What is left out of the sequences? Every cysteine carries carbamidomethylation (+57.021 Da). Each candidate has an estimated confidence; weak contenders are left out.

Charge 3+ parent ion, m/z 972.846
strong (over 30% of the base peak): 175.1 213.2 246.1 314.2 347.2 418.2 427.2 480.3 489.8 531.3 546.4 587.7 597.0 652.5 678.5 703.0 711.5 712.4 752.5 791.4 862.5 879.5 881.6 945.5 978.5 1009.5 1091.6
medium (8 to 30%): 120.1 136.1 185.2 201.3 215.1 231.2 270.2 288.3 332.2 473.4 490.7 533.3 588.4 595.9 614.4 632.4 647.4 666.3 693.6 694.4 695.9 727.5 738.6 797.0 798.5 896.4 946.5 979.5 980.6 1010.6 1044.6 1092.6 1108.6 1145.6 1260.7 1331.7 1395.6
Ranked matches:
1) IVLM[+15.9949]HTPAVLTETVADTVMALM[+31.9898]LATAR | 0.75
2) IVLM[+15.9949]HTPAVLTETVADTVM[+31.9898]ALMLATAR | 0.10
The site of the modification is ambiguous.
Precursor neutral mass: 2915.516 Da
Ions assigned, taking the likeliest candidate:
- 175.1: y1
- 185.2: a2
- 213.2: b2
- 246.1: y2
- 347.2: y3
- 418.2: y4
- 473.4: b4
- 489.8: b9++
- 531.3: y5
- 546.4: b10++
- 597.0: b11++
- 703.0: b13-H2O++
- 711.5: b6
- 752.5: b14-H2O++
- 797.0: b15++
- 798.5: y15++
- 879.5: b8
- 945.5: b18-H2O++
- 978.5: b9
- 979.5: b9 isotope
- 1009.5: y9
- 1010.6: y9 isotope
- 1091.6: b10
- 1092.6: b10 isotope
- 1108.6: y10
- 1145.6: y22-NH3++ or y22-H2O++
- 1395.6: y13

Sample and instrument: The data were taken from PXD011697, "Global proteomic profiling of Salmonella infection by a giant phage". Experimental condition: organism: Salmonella enterica serovar Typhimurium; material: cells; medium: M9CA medium with glucose. Proteins were cut into peptides with trypsin. Measured on Orbitrap Fusion Lumos. Fragment masses are of low resolution, good to about 0.5 m/z.